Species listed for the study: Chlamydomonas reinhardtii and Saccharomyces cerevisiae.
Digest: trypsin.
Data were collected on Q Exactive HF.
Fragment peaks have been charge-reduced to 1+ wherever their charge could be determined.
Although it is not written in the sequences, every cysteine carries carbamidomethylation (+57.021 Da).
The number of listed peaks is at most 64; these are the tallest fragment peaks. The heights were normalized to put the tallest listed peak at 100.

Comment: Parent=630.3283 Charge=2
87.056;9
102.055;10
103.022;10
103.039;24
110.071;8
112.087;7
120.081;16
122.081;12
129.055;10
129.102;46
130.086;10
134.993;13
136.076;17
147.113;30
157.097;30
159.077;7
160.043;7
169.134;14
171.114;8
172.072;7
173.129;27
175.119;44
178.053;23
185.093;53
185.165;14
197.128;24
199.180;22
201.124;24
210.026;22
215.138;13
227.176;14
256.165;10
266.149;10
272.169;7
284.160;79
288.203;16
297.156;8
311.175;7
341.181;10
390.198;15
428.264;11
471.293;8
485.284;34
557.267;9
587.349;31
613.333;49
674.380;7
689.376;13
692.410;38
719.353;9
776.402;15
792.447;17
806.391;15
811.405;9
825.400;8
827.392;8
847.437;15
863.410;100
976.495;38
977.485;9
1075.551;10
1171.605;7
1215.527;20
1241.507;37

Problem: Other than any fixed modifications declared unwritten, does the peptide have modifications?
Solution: Negative.

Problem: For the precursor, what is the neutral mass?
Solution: From (m/z − 1.00728) × 2 we get 1258.642 Da.

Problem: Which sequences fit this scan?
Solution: SPVIGSSLENEK
Match confidence: 0.99

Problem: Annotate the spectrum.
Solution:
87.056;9 [imm. N]
102.055;10 [imm. E]
103.022;10 [unassigned]
103.039;24 [unassigned]
110.071;8 [unassigned]
112.087;7 [unassigned]
120.081;16 [unassigned]
122.081;12 [unassigned]
129.055;10 [unassigned]
129.102;46 [y1-H2O]
130.086;10 [y1-NH3]
134.993;13 [unassigned]
136.076;17 [unassigned]
147.113;30 [y1]
157.097;30 [a2]
159.077;7 [unassigned]
160.043;7 [unassigned]
169.134;14 [unassigned]
171.114;8 [unassigned]
172.072;7 [unassigned]
173.129;27 [unassigned]
175.119;44 [unassigned]
178.053;23 [unassigned]
185.093;53 [b2]
185.165;14 [unassigned]
197.128;24 [unassigned]
199.180;22 [unassigned]
201.124;24 [unassigned]
210.026;22 [unassigned]
215.138;13 [unassigned]
227.176;14 [unassigned]
256.165;10 [a3]
266.149;10 [b3-H2O]
272.169;7 [unassigned]
284.160;79 [b3]
288.203;16 [unassigned]
297.156;8 [unassigned]
311.175;7 [unassigned]
341.181;10 [unassigned]
390.198;15 [y3]
428.264;11 [unassigned]
471.293;8 [unassigned]
485.284;34 [unassigned]
557.267;9 [unassigned]
587.349;31 [unassigned]
613.333;49 [unassigned]
674.380;7 [unassigned]
689.376;13 [unassigned]
692.410;38 [unassigned]
719.353;9 [y6]
776.402;15 [unassigned]
792.447;17 [unassigned]
806.391;15 [y7]
811.405;9 [unassigned]
825.400;8 [unassigned]
827.392;8 [unassigned]
847.437;15 [unassigned]
863.410;100 [y8]
976.495;38 [y9]
977.485;9 [unassigned]
1075.551;10 [unassigned]
1171.605;7 [unassigned]
1215.527;20 [unassigned]
1241.507;37 [unassigned]

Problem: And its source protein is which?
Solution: Purine-cytosine permease FCY2 (FCY2, P17064, Saccharomyces cerevisiae), residues 18 to 29.